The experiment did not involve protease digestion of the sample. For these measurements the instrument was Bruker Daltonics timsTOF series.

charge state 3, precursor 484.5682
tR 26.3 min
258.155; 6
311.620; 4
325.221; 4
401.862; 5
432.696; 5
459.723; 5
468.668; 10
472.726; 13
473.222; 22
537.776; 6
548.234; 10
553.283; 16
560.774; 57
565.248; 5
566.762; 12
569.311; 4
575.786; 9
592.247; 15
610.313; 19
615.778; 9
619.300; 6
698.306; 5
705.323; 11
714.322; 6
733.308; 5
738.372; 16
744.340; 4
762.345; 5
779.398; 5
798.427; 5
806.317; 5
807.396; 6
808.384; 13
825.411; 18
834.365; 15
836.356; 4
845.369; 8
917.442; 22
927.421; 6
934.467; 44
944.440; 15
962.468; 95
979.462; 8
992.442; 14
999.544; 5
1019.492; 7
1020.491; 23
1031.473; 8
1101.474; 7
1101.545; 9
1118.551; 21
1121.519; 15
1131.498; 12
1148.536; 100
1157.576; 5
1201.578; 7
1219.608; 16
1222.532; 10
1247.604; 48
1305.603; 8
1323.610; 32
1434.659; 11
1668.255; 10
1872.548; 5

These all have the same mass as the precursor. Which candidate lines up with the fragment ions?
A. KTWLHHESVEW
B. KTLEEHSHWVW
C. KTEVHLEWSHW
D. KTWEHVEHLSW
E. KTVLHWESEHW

KTLEEHSHWVW (B).

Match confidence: high, 99%
Fragment matches: b3-H2O+ 325.221, b8-H2O++ 472.726, b8-NH3++ 473.222, int(HSHW) 548.234, b10-NH3++ 615.778, y5+ 714.322, b6+ 738.372, b7-H2O+ 807.396, b7-NH3+ 808.384, b7+ 825.411, a8+ 934.467, b8-H2O+ 944.440, b8+ 962.468, b9-NH3+ 1131.498, b9+ 1148.536, a10+ 1219.608, y9+ 1222.532, b10+ 1247.604, y10-H2O+ 1305.603, y10+ 1323.610